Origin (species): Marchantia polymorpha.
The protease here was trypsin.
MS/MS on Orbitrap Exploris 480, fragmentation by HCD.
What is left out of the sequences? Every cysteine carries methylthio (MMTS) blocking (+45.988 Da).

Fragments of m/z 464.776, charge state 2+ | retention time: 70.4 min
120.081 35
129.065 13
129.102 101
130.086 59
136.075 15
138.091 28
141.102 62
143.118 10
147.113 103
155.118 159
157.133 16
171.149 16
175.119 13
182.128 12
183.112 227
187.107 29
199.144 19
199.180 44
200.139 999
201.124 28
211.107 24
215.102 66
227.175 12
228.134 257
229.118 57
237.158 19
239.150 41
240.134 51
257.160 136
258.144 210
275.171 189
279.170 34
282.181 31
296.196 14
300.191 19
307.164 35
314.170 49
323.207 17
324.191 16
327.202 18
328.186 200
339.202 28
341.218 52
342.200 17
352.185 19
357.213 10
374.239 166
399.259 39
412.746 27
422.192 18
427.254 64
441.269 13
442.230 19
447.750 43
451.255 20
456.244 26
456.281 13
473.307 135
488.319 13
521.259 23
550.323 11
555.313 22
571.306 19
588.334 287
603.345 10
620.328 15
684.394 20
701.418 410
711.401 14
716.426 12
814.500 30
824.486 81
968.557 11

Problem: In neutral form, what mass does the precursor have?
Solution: That works out to 927.537 Da: (m/z − 1.00728) × 2.

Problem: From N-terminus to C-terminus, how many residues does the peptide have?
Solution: The peptide is 8 residues long.

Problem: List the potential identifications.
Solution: NLLDVVQK
Match probability: 0.99

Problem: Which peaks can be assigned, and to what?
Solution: y1-H2O 129.102; y1-NH3 130.086; y1 147.113; int. VV-CO 171.149; int. DV-CO 187.107; int. VV 199.144; int. LL-CO 199.180; a2 200.139; int. LD-CO 201.124; b2-NH3 211.107; int. DV 215.102; int. LL 227.175; b2 228.134; int. LD 229.118; y4++ 237.158; y2-H2O 257.160; y2-NH3 258.144; y2 275.171; int. DVV 314.170; b3-H2O 323.207; b3-NH3 324.191; int. VVQ 327.202; int. LDV 328.186; b3 341.218; int. LLD 342.200; y3-NH3 357.213; y3 374.239; int. LDVV 427.254; int. LLDV 441.269; int. DVVQ 442.230; b4 456.244; y4-NH3 456.281; y4 473.307; b5 555.313; y5-NH3 571.306; y5 588.334; y6-NH3 684.394; y6 701.418; y7 814.500

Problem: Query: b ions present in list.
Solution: b2, b3, b4 and b5.

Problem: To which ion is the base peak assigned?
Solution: You are looking at a2 at m/z 200.139, which corresponds to the first 2 residues (NL), charge 1+, minus CO.

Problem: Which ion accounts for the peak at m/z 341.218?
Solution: The peak at m/z 341.218 is b3: the first 3 residues (NLL), charge 1+.

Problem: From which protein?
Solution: proline--tRNA ligase (AXG93_4448s1320, A0A176VDQ2), residues 439 to 446.